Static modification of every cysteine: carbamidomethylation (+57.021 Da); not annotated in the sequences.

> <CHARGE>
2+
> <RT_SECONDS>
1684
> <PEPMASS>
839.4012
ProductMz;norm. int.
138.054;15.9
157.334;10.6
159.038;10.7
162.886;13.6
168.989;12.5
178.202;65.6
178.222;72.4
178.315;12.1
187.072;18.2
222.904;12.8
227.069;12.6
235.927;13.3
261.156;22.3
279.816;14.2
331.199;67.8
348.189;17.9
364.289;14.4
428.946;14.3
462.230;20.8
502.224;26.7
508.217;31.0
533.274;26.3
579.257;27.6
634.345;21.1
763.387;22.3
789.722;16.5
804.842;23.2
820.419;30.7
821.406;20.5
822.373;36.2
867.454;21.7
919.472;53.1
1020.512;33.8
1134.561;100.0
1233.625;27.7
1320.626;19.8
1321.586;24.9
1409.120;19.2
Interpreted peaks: 331.20: y3 +PSK, 634.35: y6 +TTT, 763.39: y7 +E, 919.47: y9 +GV, 1020.51: y10 +T, 1134.56: y11 +N, 1233.63: y12 +V, 187.07: b2 +AD
Likeliest peptide: ADGNSVNTGVETTTPSK
ID confidence: secure
Monoisotopic mass: 1676.7853 Da; Share of listed intensity explained: 34%; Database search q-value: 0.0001; Neutral mass: 1676.788 Da; Stretches of unproven order: A1-D2, G3-S5, G9-V10, P15-K17

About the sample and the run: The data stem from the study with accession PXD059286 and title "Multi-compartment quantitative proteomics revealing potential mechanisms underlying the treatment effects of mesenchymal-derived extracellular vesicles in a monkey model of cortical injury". The biological material was derived from Macaca mulatta. Conditions of this sample: material: depleted plasma; health: cortical injury of primary motor cortex; time: 14 days after injury (before second infusion). Enzyme: trypsin. Instrument used: Orbitrap Fusion Lumos. Fragmentation used: HCD.